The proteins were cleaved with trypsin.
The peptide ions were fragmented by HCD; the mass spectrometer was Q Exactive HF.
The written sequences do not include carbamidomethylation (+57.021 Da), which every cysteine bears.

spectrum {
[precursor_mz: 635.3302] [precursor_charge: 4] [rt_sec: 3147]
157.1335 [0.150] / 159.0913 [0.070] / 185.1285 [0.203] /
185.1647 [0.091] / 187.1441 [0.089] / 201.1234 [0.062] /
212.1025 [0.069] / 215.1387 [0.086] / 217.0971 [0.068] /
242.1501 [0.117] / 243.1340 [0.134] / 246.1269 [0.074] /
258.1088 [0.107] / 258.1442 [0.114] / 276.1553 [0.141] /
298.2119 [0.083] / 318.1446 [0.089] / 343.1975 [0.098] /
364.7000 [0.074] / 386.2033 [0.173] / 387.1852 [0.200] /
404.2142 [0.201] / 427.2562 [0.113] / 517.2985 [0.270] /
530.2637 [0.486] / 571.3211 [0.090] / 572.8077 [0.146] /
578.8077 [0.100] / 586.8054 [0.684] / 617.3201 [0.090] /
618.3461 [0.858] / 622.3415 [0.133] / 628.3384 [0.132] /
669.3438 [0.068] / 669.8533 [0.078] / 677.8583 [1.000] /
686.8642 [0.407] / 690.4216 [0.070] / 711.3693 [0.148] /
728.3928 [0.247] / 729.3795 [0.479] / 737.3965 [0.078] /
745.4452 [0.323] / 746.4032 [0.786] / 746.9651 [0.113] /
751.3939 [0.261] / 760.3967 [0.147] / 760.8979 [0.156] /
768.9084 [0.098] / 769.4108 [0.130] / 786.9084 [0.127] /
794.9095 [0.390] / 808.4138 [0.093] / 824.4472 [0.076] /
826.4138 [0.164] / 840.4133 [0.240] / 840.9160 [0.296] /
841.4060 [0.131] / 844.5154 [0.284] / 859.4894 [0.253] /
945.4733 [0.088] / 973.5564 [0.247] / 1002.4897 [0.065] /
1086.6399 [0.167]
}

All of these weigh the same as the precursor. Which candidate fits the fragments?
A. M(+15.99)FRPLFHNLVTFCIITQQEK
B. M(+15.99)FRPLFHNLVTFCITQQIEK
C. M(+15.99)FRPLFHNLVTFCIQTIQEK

It is C, M(+15.99)FRPLFHNLVTFCIQTIQEK. How many b and y ions match? 11 for A, 11 for B and 13 for C.

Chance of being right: 0.99
Peak annotations:
* 276.16 = y2 +EK
* 404.21 = y3 +Q
* 517.30 = y4 +I
* 618.35 = y5 +T
* 746.40 = y6 +Q
* 859.49 = y7 +I
* 808.41 = b6
* 945.47 = b7 +H
* 530.26 = b8²⁺ +N
* 586.81 = b9²⁺ +L
* 686.86 = b11²⁺ +VT
* 760.40 = b12²⁺ +F
* 840.41 = b13²⁺ +C
* 258.14 = y2-H2O
* 386.20 = y3-H2O
* 387.19 = y3-NH3
* 728.39 = y6-H2O
* 729.38 = y6-NH3
* 364.70 = y6-H2O²⁺
* 1002.49 = y8-NH3
* 677.86 = b11-H2O²⁺
* 751.39 = b12-H2O²⁺
* 187.14 = internal TI-CO
* 201.12 = internal VT
* 215.14 = internal TI
* 242.15 = internal IQ
* 258.11 = internal QE
* 343.20 = internal IQT
* 760.90 = b12²⁺ iso1
* 840.92 = b13²⁺ iso1